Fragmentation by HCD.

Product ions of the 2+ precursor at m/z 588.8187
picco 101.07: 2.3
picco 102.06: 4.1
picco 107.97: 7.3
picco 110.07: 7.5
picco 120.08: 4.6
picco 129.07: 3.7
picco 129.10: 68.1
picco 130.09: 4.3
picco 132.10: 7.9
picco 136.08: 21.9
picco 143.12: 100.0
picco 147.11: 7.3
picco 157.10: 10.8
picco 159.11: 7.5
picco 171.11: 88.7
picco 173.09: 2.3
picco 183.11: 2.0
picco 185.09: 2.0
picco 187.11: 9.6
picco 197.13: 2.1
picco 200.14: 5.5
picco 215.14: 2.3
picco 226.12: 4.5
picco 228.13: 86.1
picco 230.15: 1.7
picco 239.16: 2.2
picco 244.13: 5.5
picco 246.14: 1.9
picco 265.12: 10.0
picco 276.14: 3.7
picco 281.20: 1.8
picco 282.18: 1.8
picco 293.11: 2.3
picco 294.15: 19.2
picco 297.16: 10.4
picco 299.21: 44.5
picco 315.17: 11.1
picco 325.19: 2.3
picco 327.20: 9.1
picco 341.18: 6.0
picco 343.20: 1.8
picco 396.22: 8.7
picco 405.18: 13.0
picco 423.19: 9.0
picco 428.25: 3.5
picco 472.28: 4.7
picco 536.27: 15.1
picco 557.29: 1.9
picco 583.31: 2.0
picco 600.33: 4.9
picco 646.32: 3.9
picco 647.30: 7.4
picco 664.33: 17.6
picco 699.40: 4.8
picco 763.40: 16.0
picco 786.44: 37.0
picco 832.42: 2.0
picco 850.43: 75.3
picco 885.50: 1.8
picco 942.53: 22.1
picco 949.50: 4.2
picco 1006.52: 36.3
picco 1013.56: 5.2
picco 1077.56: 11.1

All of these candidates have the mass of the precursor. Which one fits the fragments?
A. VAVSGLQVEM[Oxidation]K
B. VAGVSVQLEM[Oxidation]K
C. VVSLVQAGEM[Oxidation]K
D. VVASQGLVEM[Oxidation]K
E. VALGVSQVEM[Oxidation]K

Selected: B, VAGVSVQLEM[Oxidation]K. b and y ions with a match: 7 for A, 13 for B, 4 for C, 4 for D and 6 for E.

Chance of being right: 99%
Peak identities: 147.11 = y1 +K, 294.15 = y2 +M[Oxidation], 423.19 = y3 +E, 536.27 = y4 +L, 664.33 = y5 +Q, 763.40 = y6 +V, 850.43 = y7 +S, 949.50 = y8 +V, 1006.52 = y9 +G, 1077.56 = y10 +A, 171.11 = b2 +VA, 228.13 = b3 +G, 327.20 = b4 +V, 129.10 = y1-H2O, 130.09 = y1-NH3, 230.15 = y2-CH4SO, 276.14 = y2-H2O, 405.18 = y3-H2O, 472.28 = y4-CH4SO, 600.33 = y5-CH4SO, 646.32 = y5-H2O, 647.30 = y5-NH3, 699.40 = y6-CH4SO, 786.44 = y7-CH4SO, 832.42 = y7-H2O, 942.53 = y9-CH4SO, 1013.56 = y10-CH4SO, 396.22 = b5-H2O, 143.12 = a2, 200.14 = a3, 299.21 = a4, 129.07 = int(AG), 157.10 = int(GV), 159.11 = int(VS-CO), 187.11 = int(VS), 226.12 = int(GVS-H2O), 244.13 = int(GVS), 297.16 = int(SVQ-H2O), 315.17 = int(SVQ), 343.20 = int(GVSV), 428.25 = int(SVQL), 101.07 = Imm-Q, 102.06 = Imm-E